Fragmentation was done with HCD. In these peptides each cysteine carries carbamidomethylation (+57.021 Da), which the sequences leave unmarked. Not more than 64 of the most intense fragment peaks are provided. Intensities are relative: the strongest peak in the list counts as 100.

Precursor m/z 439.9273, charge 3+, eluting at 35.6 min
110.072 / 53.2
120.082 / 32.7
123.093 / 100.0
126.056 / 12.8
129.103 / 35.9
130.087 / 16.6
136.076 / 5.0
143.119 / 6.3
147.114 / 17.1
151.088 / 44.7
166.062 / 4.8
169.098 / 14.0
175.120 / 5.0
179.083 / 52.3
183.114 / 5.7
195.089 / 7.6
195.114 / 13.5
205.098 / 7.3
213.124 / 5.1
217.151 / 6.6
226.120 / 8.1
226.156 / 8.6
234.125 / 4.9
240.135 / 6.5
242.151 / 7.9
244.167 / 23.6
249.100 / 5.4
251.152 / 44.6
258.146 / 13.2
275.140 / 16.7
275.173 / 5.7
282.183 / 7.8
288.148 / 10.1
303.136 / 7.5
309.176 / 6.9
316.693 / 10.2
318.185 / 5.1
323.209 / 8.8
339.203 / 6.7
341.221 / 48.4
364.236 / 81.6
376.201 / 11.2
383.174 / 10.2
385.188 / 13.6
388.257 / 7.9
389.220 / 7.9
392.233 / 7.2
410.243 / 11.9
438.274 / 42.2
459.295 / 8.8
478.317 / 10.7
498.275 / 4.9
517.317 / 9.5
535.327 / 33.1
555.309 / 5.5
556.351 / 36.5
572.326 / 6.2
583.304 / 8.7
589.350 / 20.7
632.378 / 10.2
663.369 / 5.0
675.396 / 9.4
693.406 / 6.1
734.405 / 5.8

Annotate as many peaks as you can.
{"147.114": "y1 +K", "244.167": "y2 +P", "341.221": "y3 +P", "438.274": "y4 +P", "535.327": "y5 +P", "632.378": "y6 +P", "316.693": "y6++", "251.152": "b2 +LH", "364.236": "b3 +L", "589.350": "b5 +PQ", "392.233": "b7++ +PP", "129.103": "y1-H2O", "130.087": "y1-NH3", "226.156": "y2-H2O", "323.209": "y3-H2O", "572.326": "b5-NH3", "339.203": "internal-LPQ", "389.220": "internal-PPPP", "110.072": "Imm-H"}

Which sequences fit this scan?
LHLPQPPPPPPK
P(correct): 99%
Close rivals: nothing close

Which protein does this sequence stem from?
Zinc finger and BTB domain-containing protein 39 (ZBTB39, O15060), residues 197 to 208.

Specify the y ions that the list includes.
y1, y2, y3, y4, y5 and y6.

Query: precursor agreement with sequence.
Calc. m/z 439.9274, error -0.3 ppm.

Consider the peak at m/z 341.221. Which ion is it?
That's y3 at m/z 341.221, in other words the last 3 residues (PPK), charge 1+.